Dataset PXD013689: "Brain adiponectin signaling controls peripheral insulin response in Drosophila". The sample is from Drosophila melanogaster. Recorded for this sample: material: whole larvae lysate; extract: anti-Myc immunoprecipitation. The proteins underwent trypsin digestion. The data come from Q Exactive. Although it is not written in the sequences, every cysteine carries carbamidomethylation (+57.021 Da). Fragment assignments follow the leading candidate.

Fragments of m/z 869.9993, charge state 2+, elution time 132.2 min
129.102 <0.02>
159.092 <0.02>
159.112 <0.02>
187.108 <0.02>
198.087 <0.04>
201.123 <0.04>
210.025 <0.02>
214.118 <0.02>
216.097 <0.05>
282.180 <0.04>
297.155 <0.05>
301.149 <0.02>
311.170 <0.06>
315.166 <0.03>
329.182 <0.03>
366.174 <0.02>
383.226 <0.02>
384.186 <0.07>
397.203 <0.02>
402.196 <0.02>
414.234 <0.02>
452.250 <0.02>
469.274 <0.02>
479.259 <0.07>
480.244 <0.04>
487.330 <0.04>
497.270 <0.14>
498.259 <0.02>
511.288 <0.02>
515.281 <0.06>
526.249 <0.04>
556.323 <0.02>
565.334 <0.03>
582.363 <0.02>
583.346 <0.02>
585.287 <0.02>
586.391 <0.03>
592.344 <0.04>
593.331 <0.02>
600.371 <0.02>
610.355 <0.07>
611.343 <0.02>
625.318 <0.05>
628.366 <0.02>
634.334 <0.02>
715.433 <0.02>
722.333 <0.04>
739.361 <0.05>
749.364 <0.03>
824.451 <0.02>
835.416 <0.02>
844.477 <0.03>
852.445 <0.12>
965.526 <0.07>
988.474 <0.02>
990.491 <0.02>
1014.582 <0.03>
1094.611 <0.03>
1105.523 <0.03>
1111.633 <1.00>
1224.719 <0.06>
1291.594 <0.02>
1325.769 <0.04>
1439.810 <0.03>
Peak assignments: 129.102 -> y1-H2O; 159.112 -> int. SV-CO; 187.108 -> int. SV; 198.087 -> int. NT-H2O; 201.123 -> b2; 214.118 -> int. VN; 216.097 -> int. NT; 282.180 -> b3-H2O; 297.155 -> int. VNT-H2O; 301.149 -> int. SVN; 311.170 -> int. NTI-H2O; 315.166 -> int. VNT; 329.182 -> int. NTI; 402.196 -> int. SVNT; 414.234 -> b4; 497.270 -> b5-H2O; 498.259 -> b5-NH3; 515.281 -> b5; 526.249 -> int. PGIEE; 556.323 -> y10 2+; 586.391 -> y5; 600.371 -> a6; 610.355 -> b6-H2O; 611.343 -> b6-NH3; 625.318 -> int. PGIEEV; 628.366 -> b6; 715.433 -> y6; 844.477 -> y7; 1014.582 -> y9; 1094.611 -> y10-NH3; 1111.633 -> y10; 1224.719 -> y11; 1325.769 -> y12; 1439.810 -> y13
Leading candidate: LSVNTIPGIEEVNIIK [near certain, 99%]
Calculated monoisotopic mass: 1737.9877 Da; Precursor error: -2.1 ppm; Bonds covered: 9 of 15; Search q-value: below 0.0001; Protein's organism: Drosophila melanogaster; Observed mass: 1737.984 Da; Order taken from the database: L1-S2, G8-I9, V12-K16